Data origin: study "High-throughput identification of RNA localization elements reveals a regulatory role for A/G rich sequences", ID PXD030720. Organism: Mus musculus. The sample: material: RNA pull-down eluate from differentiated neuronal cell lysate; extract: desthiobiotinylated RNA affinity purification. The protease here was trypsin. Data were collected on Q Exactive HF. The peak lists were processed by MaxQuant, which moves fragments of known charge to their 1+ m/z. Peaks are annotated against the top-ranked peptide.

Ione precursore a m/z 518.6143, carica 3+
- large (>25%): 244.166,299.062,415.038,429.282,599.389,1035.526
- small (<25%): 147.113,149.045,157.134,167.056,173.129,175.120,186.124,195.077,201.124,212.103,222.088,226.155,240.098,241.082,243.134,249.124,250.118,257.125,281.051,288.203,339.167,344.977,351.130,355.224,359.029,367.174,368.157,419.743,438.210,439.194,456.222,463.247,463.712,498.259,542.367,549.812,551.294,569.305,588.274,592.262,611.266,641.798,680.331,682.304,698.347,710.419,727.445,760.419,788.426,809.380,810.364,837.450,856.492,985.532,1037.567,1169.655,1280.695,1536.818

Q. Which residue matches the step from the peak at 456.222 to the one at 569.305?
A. Peak-to-peak difference 113.083; matches leucine or isoleucine (L/I), residue mass 113.084.

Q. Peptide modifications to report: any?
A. No, there is none to report.

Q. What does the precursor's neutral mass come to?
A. From (m/z − 1.00728) × 3 we get 1552.821 Da.

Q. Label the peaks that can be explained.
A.
147.113	y1
244.166	y2
429.282	y4
542.367	y5
599.389	y6
727.445	y7
856.492	y8
985.532	y9
549.812	y10^2+
1169.655	y11
257.125	b2
456.222	b4
569.305	b5
698.347	b6
226.155	y2-H2O
710.419	y7-NH3
419.743	y8-H2O^2+
1280.695	y12-NH3
240.098	b2-NH3
367.174	b3-H2O
368.157	b3-NH3
438.210	b4-H2O
439.194	b4-NH3
551.294	b5-H2O
680.331	b6-H2O
809.380	b7-H2O
810.364	b7-NH3
186.124	GK internal
243.134	LE internal

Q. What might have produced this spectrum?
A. QQQALEEQGLGKPK
Match confidence: firm
Not ruled out: none

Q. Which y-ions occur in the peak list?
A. y1, y2, y4, y5, y6, y7, y8, y9, y10 and y11.

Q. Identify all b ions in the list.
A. b2, b4, b5 and b6.

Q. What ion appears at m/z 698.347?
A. What appears at m/z 698.347 is b6, namely the first 6 residues (QQQALE), charge 1+.

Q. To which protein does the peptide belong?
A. Calmodulin-regulated spectrin-associated protein 1 (Camsap1, A2AHC3), residues 1330 to 1343.